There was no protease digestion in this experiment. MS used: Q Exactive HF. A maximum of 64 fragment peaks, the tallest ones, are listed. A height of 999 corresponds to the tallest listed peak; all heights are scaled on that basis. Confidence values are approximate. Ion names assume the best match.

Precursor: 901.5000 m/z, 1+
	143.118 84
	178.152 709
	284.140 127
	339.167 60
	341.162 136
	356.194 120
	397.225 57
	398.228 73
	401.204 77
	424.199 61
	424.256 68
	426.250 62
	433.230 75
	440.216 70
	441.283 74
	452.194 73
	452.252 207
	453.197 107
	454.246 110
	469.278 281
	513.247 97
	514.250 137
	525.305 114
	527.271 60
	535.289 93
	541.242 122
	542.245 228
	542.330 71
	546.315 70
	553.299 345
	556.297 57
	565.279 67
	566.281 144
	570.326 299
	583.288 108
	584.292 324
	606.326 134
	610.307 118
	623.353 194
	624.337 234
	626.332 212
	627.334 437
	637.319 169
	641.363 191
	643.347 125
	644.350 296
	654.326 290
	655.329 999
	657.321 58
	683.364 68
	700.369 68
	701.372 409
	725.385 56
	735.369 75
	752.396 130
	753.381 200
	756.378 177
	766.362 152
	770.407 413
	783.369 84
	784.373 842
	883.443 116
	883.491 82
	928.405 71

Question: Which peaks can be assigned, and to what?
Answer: 143.118 (a2), 339.167 (b4-NH3), 356.194 (b4), 433.230 (y4), 441.283 (a5), 452.252 (b5-NH3), 469.278 (b5), 542.330 (a6), 546.315 (y5), 553.299 (b6-NH3), 570.326 (b6), 623.353 (b7-H2O), 624.337 (b7-NH3), 641.363 (b7), 752.396 (b8-H2O), 753.381 (b8-NH3), 770.407 (b8), 883.491 (precursor-H2O)

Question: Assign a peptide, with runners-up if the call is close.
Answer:
1) GLANLTAEL | 0.99

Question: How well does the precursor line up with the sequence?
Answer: By calculation the m/z is 901.4989, which means an error of +1.2 ppm.

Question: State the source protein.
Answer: Rabankyrin-5 (ANKFY1, Q9P2R3), residues 502 to 510.

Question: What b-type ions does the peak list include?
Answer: b4, b5, b6, b7 and b8.